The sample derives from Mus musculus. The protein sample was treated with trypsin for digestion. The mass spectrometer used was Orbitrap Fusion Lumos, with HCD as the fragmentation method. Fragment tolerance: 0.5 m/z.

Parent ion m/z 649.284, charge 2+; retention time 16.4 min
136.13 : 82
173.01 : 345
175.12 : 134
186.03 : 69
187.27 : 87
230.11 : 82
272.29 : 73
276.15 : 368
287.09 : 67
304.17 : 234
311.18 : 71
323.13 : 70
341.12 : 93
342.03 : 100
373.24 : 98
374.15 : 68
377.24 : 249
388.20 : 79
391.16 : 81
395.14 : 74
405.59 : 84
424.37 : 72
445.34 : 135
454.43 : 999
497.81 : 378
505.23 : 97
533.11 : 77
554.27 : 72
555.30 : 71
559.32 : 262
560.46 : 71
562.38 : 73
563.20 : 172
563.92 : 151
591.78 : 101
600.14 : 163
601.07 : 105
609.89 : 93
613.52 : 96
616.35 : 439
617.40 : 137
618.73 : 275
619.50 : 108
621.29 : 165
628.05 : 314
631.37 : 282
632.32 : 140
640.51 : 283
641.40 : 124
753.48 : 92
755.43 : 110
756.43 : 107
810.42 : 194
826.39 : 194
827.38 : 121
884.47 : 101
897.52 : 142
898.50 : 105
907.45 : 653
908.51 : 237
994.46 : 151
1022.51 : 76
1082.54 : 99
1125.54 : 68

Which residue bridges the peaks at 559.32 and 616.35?
Spacing 57.03 -> glycine (G), residue mass 57.02.

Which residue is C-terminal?
Residue: arginine (R).

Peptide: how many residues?
12 amino acid residues.

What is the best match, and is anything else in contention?
[Carbamyl]-EMSPGHGPGETR
Estimated confidence: good, 90%

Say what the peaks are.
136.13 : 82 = ?
173.01 : 345 = b1
175.12 : 134 = y1
186.03 : 69 = ?
187.27 : 87 = ?
230.11 : 82 = ?
272.29 : 73 = ?
276.15 : 368 = y2 or a2
287.09 : 67 = b2-NH3
304.17 : 234 = b2
311.18 : 71 = ?
323.13 : 70 = ?
341.12 : 93 = ?
342.03 : 100 = ?
373.24 : 98 = ?
374.15 : 68 = ?
377.24 : 249 = y7++
388.20 : 79 = y3-NH3
391.16 : 81 = b3
395.14 : 74 = ?
405.59 : 84 = ?
424.37 : 72 = ?
445.34 : 135 = ?
454.43 : 999 = y9++
497.81 : 378 = y10++
505.23 : 97 = ?
533.11 : 77 = ?
554.27 : 72 = y11-H2O++
555.30 : 71 = ?
559.32 : 262 = y5
560.46 : 71 = y5 13C
562.38 : 73 = b11++
563.20 : 172 = y11++
563.92 : 151 = ?
591.78 : 101 = ?
600.14 : 163 = ?
601.07 : 105 = ?
609.89 : 93 = ?
613.52 : 96 = ?
616.35 : 439 = y6
617.40 : 137 = y6 13C
618.73 : 275 = ?
619.50 : 108 = ?
621.29 : 165 = ?
628.05 : 314 = ?
631.37 : 282 = ?
632.32 : 140 = ?
640.51 : 283 = parent-H2O++
641.40 : 124 = ?
753.48 : 92 = y7
755.43 : 110 = ?
756.43 : 107 = ?
810.42 : 194 = y8
826.39 : 194 = ?
827.38 : 121 = ?
884.47 : 101 = ?
897.52 : 142 = ?
898.50 : 105 = ?
907.45 : 653 = y9
908.51 : 237 = y9 13C
994.46 : 151 = y10
1022.51 : 76 = b10
1082.54 : 99 = ?
1125.54 : 68 = y11

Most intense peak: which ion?
The peak at m/z 454.43 belongs to y9++, i.e. the last 9 residues (PGHGPGETR), charge 2+.

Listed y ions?
y1, y5, y6, y7, y8, y9, y10 and y11.

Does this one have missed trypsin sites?
There are none.